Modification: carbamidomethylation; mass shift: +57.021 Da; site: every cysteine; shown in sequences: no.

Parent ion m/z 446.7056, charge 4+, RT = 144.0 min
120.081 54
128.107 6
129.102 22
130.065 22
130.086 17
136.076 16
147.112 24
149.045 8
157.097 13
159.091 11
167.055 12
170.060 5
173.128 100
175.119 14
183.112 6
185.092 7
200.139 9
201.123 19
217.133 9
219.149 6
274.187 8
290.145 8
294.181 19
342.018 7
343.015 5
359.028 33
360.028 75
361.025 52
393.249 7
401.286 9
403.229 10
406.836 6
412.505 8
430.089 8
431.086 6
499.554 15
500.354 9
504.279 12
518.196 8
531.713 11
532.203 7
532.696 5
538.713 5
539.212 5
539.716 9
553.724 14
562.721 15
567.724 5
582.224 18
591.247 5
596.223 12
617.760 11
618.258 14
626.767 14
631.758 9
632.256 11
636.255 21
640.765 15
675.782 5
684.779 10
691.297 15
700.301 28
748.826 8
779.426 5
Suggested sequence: SLSPFAYSEGWQVFK, carrying a calcium ion in place of two protons (+37.947 Da) at an undetermined site, 0.90
Labelled peaks: 173.13 a2, 120.08 Imm-F, 700.30 y11(2+), 147.11 y1, 129.10 y1-H2O, 294.18 y2, 201.12 b2, 130.09 y1-NH3, 136.08 Imm-Y, 691.30 y11-H2O(2+), 626.77 y10(2+), 618.26 y10-NH3(2+), 504.28 y4-NH3, 159.09 Imm-W, 617.76 y10-H2O(2+), 748.83 y12(2+), 393.25 y3, 183.11 b2-H2O, 591.25 y9(2+)

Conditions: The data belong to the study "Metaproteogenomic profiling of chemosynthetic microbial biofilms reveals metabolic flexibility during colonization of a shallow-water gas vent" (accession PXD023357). The sample: organism: microbial mat metagenome (Epsilon- and Gammaproteobacteria); material: filamentous microbial biofilm; setting: shallow-water marine gas vent, about 3 m depth; extract: total protein, Laemmli buffer and urea, in-gel trypsin digest; method: label-free nanoLC-MS/MS, C18, Q Exactive HF, data-dependent acquisition. Digestion: trypsin.